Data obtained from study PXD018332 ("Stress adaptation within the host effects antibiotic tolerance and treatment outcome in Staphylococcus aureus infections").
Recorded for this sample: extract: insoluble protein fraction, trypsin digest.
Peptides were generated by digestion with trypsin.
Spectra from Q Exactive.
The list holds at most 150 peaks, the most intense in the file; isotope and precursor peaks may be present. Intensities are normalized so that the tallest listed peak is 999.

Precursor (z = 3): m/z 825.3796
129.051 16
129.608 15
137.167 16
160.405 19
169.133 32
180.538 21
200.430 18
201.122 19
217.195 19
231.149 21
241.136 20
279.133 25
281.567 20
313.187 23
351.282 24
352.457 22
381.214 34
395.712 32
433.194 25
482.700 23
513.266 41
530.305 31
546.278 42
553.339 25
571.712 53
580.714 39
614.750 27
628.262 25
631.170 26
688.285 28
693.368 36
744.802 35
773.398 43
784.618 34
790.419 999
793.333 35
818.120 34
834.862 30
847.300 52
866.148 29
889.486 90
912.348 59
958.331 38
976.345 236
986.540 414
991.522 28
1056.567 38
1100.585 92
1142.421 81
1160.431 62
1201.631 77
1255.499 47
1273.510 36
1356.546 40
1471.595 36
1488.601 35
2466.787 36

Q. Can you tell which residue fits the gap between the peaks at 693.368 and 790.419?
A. Gap 97.051: proline (P), residue mass 97.053.

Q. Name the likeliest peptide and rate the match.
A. FGHNEM[Oxidation]DEPSITNPVPYQNIR, 0.90

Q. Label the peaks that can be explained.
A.
y4: 530.31
y5: 693.37
y6: 790.42
y6^2+: 395.71
y7: 889.49
y8: 986.54
y9: 1100.59
y10: 1201.63
b7: 847.30
b8: 976.35
b10: 1160.43
b10^2+: 580.71
b11: 1273.51
b13: 1488.60
b13^2+: 744.80
b14^2+: 793.33
y6-17: 773.40
b8-64: 912.35
b8-18: 958.33
b10-18: 1142.42
b10-18^2+: 571.71
b11-18: 1255.50
b11-18^2+: 628.26
b12-18: 1356.55
b13-17: 1471.60
int SI: 201.12
int PSITN: 513.27

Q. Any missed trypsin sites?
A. There are none.